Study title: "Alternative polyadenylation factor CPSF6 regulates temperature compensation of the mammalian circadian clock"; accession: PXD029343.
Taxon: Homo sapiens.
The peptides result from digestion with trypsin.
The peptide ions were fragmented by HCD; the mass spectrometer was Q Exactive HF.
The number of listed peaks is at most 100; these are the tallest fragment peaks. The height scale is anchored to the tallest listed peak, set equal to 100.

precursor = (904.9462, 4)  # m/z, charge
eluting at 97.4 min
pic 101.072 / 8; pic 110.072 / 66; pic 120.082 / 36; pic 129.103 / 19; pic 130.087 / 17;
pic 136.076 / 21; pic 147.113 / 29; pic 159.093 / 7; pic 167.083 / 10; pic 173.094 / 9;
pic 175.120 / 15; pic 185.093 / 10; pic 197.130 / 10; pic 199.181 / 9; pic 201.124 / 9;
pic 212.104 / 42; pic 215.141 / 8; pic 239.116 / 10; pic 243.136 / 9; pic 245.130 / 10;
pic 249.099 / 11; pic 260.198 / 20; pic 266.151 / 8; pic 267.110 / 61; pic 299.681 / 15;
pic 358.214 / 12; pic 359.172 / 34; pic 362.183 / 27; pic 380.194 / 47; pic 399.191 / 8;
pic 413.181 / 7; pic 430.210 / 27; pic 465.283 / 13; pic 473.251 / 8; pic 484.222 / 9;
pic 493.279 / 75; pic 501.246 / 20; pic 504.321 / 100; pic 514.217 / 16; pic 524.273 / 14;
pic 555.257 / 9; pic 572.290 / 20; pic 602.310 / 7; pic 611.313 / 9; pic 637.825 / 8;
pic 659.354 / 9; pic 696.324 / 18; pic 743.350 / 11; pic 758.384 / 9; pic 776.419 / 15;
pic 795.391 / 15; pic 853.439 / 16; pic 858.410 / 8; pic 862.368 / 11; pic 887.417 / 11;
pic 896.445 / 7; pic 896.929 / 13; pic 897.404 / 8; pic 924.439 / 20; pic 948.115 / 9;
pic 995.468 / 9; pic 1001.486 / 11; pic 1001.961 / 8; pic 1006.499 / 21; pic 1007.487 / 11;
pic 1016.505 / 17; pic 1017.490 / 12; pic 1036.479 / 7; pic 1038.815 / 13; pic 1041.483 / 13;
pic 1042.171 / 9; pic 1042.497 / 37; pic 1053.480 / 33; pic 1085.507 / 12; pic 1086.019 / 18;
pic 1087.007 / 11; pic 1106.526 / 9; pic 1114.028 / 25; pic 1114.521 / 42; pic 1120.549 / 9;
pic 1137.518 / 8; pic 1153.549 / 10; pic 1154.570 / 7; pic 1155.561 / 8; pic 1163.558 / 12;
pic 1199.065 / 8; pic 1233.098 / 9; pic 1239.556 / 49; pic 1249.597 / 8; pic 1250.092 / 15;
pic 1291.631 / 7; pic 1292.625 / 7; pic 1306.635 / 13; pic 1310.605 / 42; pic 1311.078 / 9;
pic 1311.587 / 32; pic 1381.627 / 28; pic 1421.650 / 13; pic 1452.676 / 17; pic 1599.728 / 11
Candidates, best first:
#1 HELLPSVN(deam)DITAVGPAHFYATNDHYFSDPFLK - very likely
#2 HELLPSVNDITAVGPAHFYATNDHYFSDPFLK selected as M+1 - long shot
Either deamidation, or the instrument picked a heavier isotope.
Modifications: deamidation on N8
Formula: C168H238N40O50
Calculated mass: 3615.7310 Da
Explained intensity: 51%
Protein match: Serum paraoxonase/arylesterase 2 (PON2, Q15165)
Protein's organism: Homo sapiens
Neutral mass: 3615.756 Da
Order taken from the database: H1-E2, P5-V7, N8-D9, P15-D23, F26-D28, P29-F30
Peak assignments, assuming the first: 147.113 (y1); 260.198 (y2); 504.321 (y4); 853.439 (y7); 1016.505 (y8); 1153.549 (y9); 1085.507 (y18^2); 1114.028 (y19^2); 1163.558 (y20^2); 1199.065 (y21^2); 1249.597 (y22^2); 1042.171 (y28^3); 267.110 (b2); 380.194 (b3); 493.279 (b4); 776.419 (b7); 1006.499 (b9); 1291.631 (b12); 129.103 (y1-H2O); 130.087 (y1-NH3); 602.310 (y5-NH3); 249.099 (b2-H2O); 362.183 (b3-H2O); 659.354 (b6-H2O); 637.825 (b12-NH3^2); 1292.625 (b24-NH3^2); 239.116 (a2); 465.283 (a4); 167.083 (int PS-H2O); 173.094 (int TA); 185.093 (int PS); 197.130 (int IT-H2O); 215.141 (int IT); 243.136 (int EL); 245.130 (int PF); 358.214 (int PFL); 399.191 (int PSVN(deam)); 514.217 (int PSVN(deam)D); 110.072 (H immonium); 120.082 (F immonium); 136.076 (Y immonium); 1114.521 (y19^2 isotope); 1250.092 (y22^2 isotope)